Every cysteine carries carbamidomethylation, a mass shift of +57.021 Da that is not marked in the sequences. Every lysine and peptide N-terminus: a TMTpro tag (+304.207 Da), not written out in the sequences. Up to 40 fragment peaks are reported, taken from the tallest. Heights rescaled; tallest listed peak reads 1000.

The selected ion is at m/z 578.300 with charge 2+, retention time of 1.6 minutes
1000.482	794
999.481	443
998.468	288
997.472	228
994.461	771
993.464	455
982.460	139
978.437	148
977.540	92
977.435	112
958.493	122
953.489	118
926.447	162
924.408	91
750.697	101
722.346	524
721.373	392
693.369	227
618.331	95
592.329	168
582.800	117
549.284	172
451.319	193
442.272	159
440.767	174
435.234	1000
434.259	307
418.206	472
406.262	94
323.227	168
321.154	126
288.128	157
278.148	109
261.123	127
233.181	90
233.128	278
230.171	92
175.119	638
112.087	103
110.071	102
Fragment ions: y1+ +R (175.119), y3+ +PY (435.234), y6+ +TGE (722.346), b1+ +E (434.259), b3+ +TG (592.329), b4+ +E (721.373), y2-NH3+ (321.154), y3-NH3+ (418.206), a1+ (406.262), imm(R-NH3) (112.087)
Proposed sequence: ETGEPYR (prob. 0.75)

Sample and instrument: Source organism: Homo sapiens. The enzyme used for digestion was trypsin. Note that the data were acquired on Orbitrap Astral with HCD fragmentation.